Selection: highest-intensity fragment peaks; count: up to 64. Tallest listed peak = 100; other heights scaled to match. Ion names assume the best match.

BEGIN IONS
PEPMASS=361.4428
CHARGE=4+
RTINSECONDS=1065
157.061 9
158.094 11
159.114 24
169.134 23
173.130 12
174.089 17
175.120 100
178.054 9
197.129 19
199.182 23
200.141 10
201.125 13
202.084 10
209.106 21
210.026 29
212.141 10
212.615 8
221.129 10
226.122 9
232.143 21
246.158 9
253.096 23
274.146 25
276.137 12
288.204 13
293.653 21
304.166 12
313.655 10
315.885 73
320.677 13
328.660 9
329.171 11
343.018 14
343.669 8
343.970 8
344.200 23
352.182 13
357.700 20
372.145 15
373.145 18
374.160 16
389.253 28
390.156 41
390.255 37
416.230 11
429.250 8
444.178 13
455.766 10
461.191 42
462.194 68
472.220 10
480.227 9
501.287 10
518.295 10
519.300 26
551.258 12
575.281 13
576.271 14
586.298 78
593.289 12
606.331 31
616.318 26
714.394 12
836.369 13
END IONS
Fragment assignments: 175.120 = y1 | 232.143 = y2 | 586.298 = y5 | 293.653 = y5²⁺ | 714.394 = y6 | 357.700 = y6²⁺ | 455.766 = y8²⁺ | 276.137 = b2 | 158.094 = y1-NH3 | 472.220 = y4-NH3 | 212.141 = b2-CH4SO
Proposed peptides:
#1 M[+15.9949]KQEPVKPQEGR (confidence 0.99)
PTMs: oxidation on M1; Calculated mass: 1441.7347 Da; Mass error: +5.1 ppm; Matched intensity: 24%; Cleavages seen: 6 of 11; Order taken from the database: M1-K2, Q3-E4, P5-V6, P8-E10

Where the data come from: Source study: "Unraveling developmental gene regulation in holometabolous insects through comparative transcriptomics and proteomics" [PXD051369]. Organism(s): Bombyx mori. Proteolytic enzyme: trypsin. Mass spectrometer Orbitrap Exploris 480, fragmentation HCD.